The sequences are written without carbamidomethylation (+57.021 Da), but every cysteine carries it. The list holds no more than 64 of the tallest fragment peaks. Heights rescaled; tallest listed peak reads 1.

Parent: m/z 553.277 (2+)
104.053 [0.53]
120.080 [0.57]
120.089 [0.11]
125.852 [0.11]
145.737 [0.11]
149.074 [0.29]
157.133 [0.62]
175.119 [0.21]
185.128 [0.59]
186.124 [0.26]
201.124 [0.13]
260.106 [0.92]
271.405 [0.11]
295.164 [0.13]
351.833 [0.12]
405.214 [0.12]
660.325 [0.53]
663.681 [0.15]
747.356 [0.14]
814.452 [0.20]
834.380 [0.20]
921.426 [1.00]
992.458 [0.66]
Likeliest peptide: IASSSPAMWR, probability 0.99
Mods: none
Chemical formula: C48H76N14O14S
Calculated mass: 1104.5386 Da
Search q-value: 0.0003
Neutral mass: 1104.539 Da
Order taken from the database: P6-W9
Interpreted peaks:
* 921.43 = y8+
* 992.46 = y9+
* 157.13 = a2+
* 185.13 = b2+
* 104.05 = imm. M
* 660.33 = y5+
* 175.12 = y1+
* 834.38 = y7+
* 747.36 = y6+

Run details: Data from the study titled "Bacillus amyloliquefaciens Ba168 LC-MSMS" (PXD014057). The sample under study is from Bacillus amyloliquefaciens. Shotgun proteomic profiling of the secreted proteins of the biocontrol strain Bacillus amyloliquefaciens Ba168 to identify antimicrobial proteins active against apple blue mold (Penicillium expansum). A single culture supernatant protein sample was analysed; no comparative groups. Peptides were generated by digestion with trypsin. The measurements were made on Q Exactive.